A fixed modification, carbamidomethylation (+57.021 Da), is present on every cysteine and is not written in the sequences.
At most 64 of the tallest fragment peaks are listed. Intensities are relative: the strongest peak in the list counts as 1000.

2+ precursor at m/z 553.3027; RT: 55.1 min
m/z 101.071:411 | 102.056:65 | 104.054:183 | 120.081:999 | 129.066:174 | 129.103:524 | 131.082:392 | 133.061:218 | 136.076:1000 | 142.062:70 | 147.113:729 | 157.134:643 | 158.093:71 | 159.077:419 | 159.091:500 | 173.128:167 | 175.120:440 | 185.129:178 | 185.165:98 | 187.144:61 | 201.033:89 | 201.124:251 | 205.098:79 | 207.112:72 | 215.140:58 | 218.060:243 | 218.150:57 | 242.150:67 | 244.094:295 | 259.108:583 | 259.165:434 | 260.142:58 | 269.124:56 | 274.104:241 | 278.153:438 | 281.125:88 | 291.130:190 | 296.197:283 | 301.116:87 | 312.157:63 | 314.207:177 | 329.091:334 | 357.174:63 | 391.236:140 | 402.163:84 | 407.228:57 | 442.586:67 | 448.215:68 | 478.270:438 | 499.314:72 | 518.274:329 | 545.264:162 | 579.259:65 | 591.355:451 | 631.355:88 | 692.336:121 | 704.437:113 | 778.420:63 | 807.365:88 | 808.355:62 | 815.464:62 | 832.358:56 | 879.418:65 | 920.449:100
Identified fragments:
mz,ion
101.071,imm(Q)
104.054,imm(M)
129.103,y1-H2O
131.082,a2
147.113,y1
159.077,b2
260.142,y2-H2O
274.104,b3
278.153,y2
296.197,internal-ILS-H2O
301.116,internal-GDQ
314.207,internal-ILS
357.174,internal-DQI
391.236,y3
402.163,b4
478.270,y4
591.355,y5
704.437,y6
815.464,y7-NH3
Match: TGDQILSLMK
Posterior probability: 99%
PTMs: none
Calculated mass: 1104.5849 Da
Precursor error: +5.4 ppm
Matched intensity: 37%
Bonds covered: 8 of 9
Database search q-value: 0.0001
Protein match: ABC transporter domain-containing protein (HMPREF9195_02079, A0AA87NKK6)
Order not shown by the fragments: T1-G2

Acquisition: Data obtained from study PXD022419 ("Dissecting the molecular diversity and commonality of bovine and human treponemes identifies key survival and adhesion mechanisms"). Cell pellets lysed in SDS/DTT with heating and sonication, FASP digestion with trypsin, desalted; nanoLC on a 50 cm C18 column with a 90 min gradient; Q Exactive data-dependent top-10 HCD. Sample conditions: organism: Treponema sp. T19; material: cell pellet. Proteins were digested with trypsin. For these measurements the instrument was Q Exactive.